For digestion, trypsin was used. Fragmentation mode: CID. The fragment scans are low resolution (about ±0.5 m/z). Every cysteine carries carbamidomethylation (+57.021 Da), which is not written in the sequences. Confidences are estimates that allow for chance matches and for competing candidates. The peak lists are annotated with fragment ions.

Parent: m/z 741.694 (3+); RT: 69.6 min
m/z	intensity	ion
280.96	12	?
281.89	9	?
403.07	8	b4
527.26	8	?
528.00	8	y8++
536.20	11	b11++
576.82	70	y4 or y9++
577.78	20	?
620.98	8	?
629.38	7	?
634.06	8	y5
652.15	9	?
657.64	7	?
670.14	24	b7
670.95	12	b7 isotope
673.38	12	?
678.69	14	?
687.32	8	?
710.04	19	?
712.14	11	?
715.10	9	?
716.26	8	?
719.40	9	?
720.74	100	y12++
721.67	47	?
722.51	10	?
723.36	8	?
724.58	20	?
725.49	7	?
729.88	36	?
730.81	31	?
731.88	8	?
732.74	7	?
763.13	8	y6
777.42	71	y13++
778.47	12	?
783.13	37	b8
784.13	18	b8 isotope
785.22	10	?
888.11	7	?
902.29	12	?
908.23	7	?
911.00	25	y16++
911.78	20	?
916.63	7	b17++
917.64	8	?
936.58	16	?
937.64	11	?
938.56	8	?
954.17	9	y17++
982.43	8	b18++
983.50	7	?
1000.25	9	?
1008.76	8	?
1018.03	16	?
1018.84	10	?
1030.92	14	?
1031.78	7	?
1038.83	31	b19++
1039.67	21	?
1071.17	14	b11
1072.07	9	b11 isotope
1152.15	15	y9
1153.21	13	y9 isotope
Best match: LSDSPGLINSSPYEEGWMIK, probability 0.90
Formula: C99H151N23O33S | Monoisotopic mass: 2222.0565 Da | Matched intensity: 48% | Cleavages seen: 11 of 19 | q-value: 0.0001